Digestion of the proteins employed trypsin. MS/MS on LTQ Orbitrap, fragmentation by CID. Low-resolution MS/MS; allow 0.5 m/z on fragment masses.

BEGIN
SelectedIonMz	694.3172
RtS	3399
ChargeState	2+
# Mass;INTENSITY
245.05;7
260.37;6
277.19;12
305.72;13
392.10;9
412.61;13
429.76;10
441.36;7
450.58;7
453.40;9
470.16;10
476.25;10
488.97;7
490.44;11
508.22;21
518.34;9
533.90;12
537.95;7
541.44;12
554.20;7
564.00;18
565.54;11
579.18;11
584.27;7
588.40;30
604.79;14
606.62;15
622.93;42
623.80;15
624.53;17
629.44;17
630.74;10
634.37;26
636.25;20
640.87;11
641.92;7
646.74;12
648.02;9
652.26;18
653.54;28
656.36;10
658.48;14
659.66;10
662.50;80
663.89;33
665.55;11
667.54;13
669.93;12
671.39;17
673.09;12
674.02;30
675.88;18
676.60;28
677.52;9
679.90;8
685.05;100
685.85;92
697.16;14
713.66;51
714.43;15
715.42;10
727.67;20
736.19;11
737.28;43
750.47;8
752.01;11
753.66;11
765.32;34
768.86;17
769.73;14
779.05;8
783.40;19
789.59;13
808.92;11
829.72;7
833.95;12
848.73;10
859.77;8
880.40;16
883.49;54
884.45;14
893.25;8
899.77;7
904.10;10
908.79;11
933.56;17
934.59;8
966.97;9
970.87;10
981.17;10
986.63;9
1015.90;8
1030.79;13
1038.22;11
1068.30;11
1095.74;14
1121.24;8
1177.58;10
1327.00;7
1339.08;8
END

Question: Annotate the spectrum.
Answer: {"260.37": "y2", "508.22": "y4", "883.49": "y7", "652.26": "b6", "765.32": "b7", "880.40": "b8", "737.28": "a7", "685.05": "precursor-18^2+", "884.45": "y7 M+1"}

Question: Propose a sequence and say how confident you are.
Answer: M[Oxidation]GDGQFIDTM[Oxidation]IK
Match confidence: 99%

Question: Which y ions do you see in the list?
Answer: y2, y4 and y7.

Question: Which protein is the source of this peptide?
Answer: Acetyl-CoA acetyltransferase (CPZ25_015195, A0A4V1GMA6), residues 135 to 146.

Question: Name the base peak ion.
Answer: Peak m/z 685.05 -> precursor-18^2+: the whole peptide after loss of water.